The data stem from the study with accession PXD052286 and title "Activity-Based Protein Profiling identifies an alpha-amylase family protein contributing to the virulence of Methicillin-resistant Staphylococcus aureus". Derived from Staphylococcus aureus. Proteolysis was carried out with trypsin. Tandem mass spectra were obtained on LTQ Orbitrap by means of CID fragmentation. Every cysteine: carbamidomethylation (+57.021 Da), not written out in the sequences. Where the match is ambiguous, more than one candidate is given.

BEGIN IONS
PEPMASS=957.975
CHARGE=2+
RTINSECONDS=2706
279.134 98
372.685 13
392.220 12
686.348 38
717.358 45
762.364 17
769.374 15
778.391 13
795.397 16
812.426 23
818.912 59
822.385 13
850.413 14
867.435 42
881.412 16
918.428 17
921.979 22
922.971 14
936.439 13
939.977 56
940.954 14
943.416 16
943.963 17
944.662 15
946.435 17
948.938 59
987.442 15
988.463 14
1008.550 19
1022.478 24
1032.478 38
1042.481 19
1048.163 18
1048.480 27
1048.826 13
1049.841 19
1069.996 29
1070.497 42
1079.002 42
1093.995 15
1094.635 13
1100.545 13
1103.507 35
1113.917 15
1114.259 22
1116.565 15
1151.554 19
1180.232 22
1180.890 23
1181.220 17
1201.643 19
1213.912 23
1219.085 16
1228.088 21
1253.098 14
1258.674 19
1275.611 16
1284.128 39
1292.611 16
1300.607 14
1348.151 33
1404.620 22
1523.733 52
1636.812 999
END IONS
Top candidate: ANLVIWDAPNHEYIPY
Confidence: 0.70
Neutral mass: 1913.935 Da
Annotation:
  1636.812 b14
  279.134 y2
  818.912 b14(2+)
  1523.733 b13
  867.435 b15(2+)
  1032.478 y8
  1103.507 y9
  812.426 b7
  1404.620 y11
  762.364 b13(2+)
  795.397 b7-NH3
  392.220 y3